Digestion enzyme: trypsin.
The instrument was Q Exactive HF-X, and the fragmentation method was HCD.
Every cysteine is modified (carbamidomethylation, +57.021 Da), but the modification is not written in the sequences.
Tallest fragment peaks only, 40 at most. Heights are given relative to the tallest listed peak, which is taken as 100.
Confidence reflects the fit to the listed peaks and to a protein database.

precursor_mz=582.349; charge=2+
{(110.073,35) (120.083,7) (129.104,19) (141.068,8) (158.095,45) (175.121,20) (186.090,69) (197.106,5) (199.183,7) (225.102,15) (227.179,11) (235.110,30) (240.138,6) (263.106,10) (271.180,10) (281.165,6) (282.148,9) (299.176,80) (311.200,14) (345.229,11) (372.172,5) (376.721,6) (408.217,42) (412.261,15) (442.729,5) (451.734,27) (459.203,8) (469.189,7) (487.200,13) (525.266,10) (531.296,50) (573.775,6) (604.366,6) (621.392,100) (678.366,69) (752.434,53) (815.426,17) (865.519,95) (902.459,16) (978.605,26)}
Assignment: NAILMPHVIR
Match probability: 0.99
Alternatives: -
Elemental formula: C52H90N16O12S; Calculated mass: 1162.6645 Da; Share of listed intensity explained: 61%; Bond coverage: 5 of 9; Measured neutral mass: 1162.683 Da; Cleavage: one end was not made by the enzyme; Stretches of unproven order: N1-A2, P6-I9
Fragment ions:
- 110.073: imm. H
- 158.095: a(2)
- 175.121: y(1)
- 186.090: b(2)
- 199.183: internal IL-CO
- 227.179: internal IL
- 271.180: a(3)
- 281.165: b(3)-H2O
- 282.148: b(3)-NH3
- 299.176: b(3)
- 311.200: y(5) 2+
- 376.721: y(6) 2+
- 412.261: b(4)
- 604.366: y(5)-NH3
- 621.392: y(5)
- 752.434: y(6)
- 865.519: y(7)
- 978.605: y(8)